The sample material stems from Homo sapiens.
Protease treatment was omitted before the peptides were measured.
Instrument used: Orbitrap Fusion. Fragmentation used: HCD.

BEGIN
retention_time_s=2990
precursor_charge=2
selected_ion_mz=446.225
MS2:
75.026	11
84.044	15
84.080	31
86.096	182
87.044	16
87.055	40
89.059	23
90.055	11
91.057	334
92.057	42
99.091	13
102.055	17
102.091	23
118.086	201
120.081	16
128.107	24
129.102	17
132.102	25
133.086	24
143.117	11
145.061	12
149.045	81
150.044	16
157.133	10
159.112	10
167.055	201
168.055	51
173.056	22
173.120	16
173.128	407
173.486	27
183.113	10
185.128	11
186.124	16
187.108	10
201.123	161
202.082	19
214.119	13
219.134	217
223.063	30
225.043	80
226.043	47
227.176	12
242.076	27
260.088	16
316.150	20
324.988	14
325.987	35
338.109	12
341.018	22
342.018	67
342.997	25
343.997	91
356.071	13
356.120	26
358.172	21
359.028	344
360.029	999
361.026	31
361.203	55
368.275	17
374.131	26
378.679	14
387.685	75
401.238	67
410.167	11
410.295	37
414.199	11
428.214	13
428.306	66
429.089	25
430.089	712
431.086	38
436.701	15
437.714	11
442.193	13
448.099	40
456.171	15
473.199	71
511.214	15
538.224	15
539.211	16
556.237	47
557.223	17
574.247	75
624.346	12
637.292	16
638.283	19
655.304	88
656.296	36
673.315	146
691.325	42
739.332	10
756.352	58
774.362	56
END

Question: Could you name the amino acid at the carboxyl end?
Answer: V = valine.

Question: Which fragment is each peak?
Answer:
118.086  y1 +V
219.134  y2 +T
691.325  y7
201.123  b2 +SI
316.150  b3 +D
574.247  b6 +GSN
673.315  b7 +V
774.362  b8 +T
183.113  b2-H2O
442.193  b5-H2O
556.237  b6-H2O
557.223  b6-NH3
655.304  b7-H2O
756.352  b8-H2O
173.128  a2
437.714  precursor-NH3 2+
242.076  internal DGS-H2O
260.088  internal DGS
358.172  internal GSNV
374.131  internal DGSN
86.096  Imm-L/I
87.055  Imm-N

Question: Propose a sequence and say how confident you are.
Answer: {"SIDGSNVTV": "99%"}

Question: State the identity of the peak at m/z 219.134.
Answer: The ion y2 gives the peak at m/z 219.134; it corresponds to the last 2 residues (TV), charge 1+.

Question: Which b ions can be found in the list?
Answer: b2, b3, b6, b7 and b8.

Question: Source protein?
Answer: Transcriptional-regulating factor 1 (TRERF1, Q96PN7), residues 758 to 766.

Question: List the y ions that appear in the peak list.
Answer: y1, y2 and y7.